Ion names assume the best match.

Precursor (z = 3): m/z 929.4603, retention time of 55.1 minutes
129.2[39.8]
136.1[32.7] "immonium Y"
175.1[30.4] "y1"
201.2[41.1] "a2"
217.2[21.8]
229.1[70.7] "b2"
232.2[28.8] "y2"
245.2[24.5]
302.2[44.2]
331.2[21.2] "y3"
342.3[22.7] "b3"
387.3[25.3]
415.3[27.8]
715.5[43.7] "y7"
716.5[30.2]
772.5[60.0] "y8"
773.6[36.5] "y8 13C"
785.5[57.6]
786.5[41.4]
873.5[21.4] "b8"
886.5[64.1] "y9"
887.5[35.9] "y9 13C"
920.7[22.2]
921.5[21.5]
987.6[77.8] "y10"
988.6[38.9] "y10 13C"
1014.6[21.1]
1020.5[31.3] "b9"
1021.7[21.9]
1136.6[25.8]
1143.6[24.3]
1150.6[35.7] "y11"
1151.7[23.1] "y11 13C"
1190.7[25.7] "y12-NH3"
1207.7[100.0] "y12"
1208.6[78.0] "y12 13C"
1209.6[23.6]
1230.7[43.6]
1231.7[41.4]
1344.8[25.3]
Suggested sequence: VEISSNDKM(ox)PFTTLGYTNGPSSIVGR
Reliability: 0.99
Lower-ranked matches: nothing close
Modifications: oxidation on M9 | Calculated monoisotopic mass: 2785.3593 Da | Backbone bonds with an ion: 13 of 25 | Protein: Alkaline phosphatase (A0A913Y4T2) | Taxon: Exaiptasia diaphana | Stretches of unproven order: V1-E2, S4-K8, P10-L14, P20-I23

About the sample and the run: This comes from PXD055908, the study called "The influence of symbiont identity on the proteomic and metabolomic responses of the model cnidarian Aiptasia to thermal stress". The analysed material came from Exaiptasia diaphana. Conditions of this sample: material: host tissue fraction (symbionts removed). Enzyme: trypsin. These are HCD spectra acquired on Orbitrap Fusion Lumos. The fragment scans are low resolution (about ±0.5 m/z).